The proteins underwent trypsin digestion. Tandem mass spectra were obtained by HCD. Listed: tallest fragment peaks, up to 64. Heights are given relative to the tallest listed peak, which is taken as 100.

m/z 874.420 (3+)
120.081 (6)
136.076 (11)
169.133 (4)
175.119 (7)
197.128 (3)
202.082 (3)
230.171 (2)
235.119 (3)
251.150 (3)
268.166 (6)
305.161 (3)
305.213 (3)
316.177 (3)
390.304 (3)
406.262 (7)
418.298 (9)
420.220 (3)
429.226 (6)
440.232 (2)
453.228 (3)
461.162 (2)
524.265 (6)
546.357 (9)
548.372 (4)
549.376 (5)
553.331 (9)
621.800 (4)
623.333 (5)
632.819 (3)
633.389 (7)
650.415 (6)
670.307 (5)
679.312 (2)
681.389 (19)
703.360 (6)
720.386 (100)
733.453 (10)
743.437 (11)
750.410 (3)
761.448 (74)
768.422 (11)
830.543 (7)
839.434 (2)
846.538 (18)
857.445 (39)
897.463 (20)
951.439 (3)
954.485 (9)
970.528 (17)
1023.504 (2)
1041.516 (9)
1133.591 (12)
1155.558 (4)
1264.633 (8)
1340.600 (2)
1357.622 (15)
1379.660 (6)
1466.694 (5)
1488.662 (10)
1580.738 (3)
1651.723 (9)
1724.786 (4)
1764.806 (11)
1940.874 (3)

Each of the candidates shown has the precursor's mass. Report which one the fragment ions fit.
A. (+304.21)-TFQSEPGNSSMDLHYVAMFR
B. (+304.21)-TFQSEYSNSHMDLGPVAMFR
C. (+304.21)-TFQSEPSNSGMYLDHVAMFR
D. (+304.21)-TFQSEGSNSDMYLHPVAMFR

D
The b and y ions that match come to 11 for A, 13 for B, 12 for C and 29 for D.

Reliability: 0.99
Labelled peaks: 720.386 = y6; 857.445 = y7; 897.463 = b5; 681.389 = b3; 970.528 = y8; 1357.622 = b10; 1133.591 = y9; 1764.806 = b13; 136.076 = Y immonium; 768.422 = b4; 1488.662 = b11; 954.485 = b6; 1041.516 = b7; 553.331 = b2; 1651.723 = b12; 1264.633 = y10; 406.262 = b1; 175.119 = y1; 524.265 = y4; 429.226 = y7²⁺; 268.166 = internal-PVA; 1379.660 = y11; 703.360 = y6-NH3; 120.081 = F immonium; 1466.694 = y12; 623.333 = y5; 1724.786 = y15; 1155.558 = b8; 169.133 = internal-PV-CO; 632.819 = y10²⁺; 202.082 = internal-SN; 305.161 = y2-NH3; 453.228 = y3; 251.150 = internal-LH; 750.410 = b4-H2O; 235.119 = internal-HP; 197.128 = internal-PV; 951.439 = b14²⁺; 305.213 = tag ion; 1580.738 = y13; 1940.874 = y17; 1023.504 = b7-H2O; 1340.600 = b10-NH3